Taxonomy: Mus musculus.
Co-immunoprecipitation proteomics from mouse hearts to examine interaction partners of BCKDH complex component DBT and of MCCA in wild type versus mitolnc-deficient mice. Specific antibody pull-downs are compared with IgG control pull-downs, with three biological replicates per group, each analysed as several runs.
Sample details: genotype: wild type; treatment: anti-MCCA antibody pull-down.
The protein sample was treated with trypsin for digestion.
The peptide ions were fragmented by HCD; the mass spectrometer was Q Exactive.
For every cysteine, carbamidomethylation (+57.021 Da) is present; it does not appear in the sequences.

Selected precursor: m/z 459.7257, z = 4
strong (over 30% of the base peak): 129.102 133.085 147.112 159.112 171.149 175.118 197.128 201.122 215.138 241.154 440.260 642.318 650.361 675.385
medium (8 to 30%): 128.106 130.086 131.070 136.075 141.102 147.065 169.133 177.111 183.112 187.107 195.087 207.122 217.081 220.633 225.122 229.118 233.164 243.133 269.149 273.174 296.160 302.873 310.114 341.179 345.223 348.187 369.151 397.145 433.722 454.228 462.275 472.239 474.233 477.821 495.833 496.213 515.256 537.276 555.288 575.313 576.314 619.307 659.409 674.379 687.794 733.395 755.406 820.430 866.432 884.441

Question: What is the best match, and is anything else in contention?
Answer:
  DLKDFM(ox)SVELSDGHVK [99%]

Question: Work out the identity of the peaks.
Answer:
147.11,y1
440.26,y4
220.63,y4(2+)
555.29,y5
642.32,y6
755.41,y7
884.44,y8
229.12,b2
472.24,b4
619.31,b5
129.10,y1-18
130.09,y1-17
537.28,y5-18
866.43,y8-18
433.72,y8-18(2+)
454.23,b4-18
201.12,a2
310.11,DGH internal
397.15,SDGH internal

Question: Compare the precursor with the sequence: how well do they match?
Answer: The computed m/z is 459.7266; the error is therefore -1.9 ppm.

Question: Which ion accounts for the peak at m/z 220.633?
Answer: m/z 220.633 represents y4(2+), namely the last 4 residues (GHVK), charge 2+.

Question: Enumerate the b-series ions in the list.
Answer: b2, b4 and b5.